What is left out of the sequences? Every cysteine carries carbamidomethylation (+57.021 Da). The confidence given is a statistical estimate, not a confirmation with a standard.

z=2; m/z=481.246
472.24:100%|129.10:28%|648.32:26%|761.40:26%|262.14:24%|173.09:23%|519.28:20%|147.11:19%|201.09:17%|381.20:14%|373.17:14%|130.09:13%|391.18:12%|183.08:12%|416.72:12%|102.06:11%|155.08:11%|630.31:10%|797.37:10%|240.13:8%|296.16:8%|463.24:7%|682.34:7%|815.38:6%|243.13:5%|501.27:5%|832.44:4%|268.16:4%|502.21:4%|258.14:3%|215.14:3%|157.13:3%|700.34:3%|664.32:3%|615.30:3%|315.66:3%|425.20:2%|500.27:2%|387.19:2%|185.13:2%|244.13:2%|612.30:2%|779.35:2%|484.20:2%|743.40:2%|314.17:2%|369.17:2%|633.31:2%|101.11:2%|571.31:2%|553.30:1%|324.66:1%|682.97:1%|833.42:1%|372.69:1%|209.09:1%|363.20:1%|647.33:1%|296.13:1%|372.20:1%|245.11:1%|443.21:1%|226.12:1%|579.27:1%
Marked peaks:
147.11	y1 +K
262.14	y2 +D
391.18	y3 +E
519.28	y4 +K
648.32	y5 +E
324.66	y5²⁺
761.40	y6 +L
381.20	y6²⁺
832.44	y7 +A
416.72	y7²⁺
201.09	b2 +EA
314.17	b3 +L
443.21	b4 +E
571.31	b5 +K
815.38	b7 +ED
129.10	y1-H2O
130.09	y1-NH3
244.13	y2-H2O
245.11	y2-NH3
373.17	y3-H2O
501.27	y4-H2O
630.31	y5-H2O
315.66	y5-H2O²⁺
743.40	y6-H2O
372.20	y6-H2O²⁺
372.69	y6-NH3²⁺
183.08	b2-H2O
296.16	b3-H2O
425.20	b4-H2O
553.30	b5-H2O
682.34	b6-H2O
797.37	b7-H2O
102.06	a1
173.09	a2
472.24	parent-H2O²⁺
157.13	int(AL-CO)
185.13	int(AL)
215.14	int(LE-CO)
240.13	int(EK-H2O)
243.13	int(LE)
258.14	int(EK)
369.17	int(EKE-H2O)
387.19	int(EKE)
500.27	int(LEKE)
502.21	int(EKED)
101.11	immonium K
Best hit: EALEKEDK 99%
Modifications: none
Calculated mass: 960.4764 Da
Explained intensity: 91%
Bonds covered: 7 of 7
Measured neutral mass: 960.477 Da

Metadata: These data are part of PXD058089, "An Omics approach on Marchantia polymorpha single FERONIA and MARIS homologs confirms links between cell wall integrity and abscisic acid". Origin (species): Marchantia polymorpha. Sample conditions: run type: fraction series; material: thallus with rhizoids; pooled conditions: Tak-1, Tak-2, Mpfer-1, Mpmri-1; extract: strong cation exchange fractionation; fraction: SCX fraction 5. Protease for the digest: trypsin. MS2 spectra: HCD, acquired on Q Exactive Plus.